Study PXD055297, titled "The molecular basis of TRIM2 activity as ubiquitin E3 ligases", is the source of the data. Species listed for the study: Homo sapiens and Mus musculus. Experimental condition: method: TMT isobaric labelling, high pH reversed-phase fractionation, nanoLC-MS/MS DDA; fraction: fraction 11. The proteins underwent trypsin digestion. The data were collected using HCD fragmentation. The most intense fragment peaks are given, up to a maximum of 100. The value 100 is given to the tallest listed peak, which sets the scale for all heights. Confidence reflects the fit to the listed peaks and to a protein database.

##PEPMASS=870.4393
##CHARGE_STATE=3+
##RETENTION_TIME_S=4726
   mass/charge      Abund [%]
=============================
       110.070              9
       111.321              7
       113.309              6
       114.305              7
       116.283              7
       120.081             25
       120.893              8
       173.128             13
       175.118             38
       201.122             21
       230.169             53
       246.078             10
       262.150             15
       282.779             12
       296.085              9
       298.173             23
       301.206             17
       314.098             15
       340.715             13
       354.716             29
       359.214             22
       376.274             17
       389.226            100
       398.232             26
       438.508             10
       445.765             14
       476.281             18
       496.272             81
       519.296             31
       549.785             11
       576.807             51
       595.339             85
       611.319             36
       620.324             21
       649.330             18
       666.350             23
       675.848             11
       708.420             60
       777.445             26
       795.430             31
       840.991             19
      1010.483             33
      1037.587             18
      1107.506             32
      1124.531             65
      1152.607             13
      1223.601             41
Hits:
#1 (tmt)-EHVISIEDSFVNSQEW(kyn)TLSR | 90%
Modifications: a TMT 6/10/11-plex tag on the N-terminus and oxidation to kynurenine on W16
Chemical formula: C111[13C]4H178N29[15N]O39
Matched intensity: 83%
Cleavages seen: 15 of 19
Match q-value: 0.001
Neutral mass: 2608.296 Da
Matched peaks:
- imm(H), 110.07
- imm(F), 120.08
- int. IS-CO, 173.13
- y1, 175.12
- int. IS, 201.12
- cleaved tag, 230.17
- y2, 262.15
- b3^2, 298.17
- b4^2, 354.72
- b1, 359.21
- b5-H2O^2, 389.23
- b5^2, 398.23
- b6-H2O^2, 445.77
- y4, 476.28
- b2, 496.27
- b7^2, 519.30
- b8^2, 576.81
- b3, 595.34
- b9-H2O^2, 611.32
- b9^2, 620.32
- y5-NH3, 649.33
- y5, 666.35
- b4, 708.42
- b5-H2O, 777.45
- y8, 1010.48
- b7, 1037.59
- y9-NH3, 1107.51
- y9, 1124.53
- b8, 1152.61
- y10, 1223.60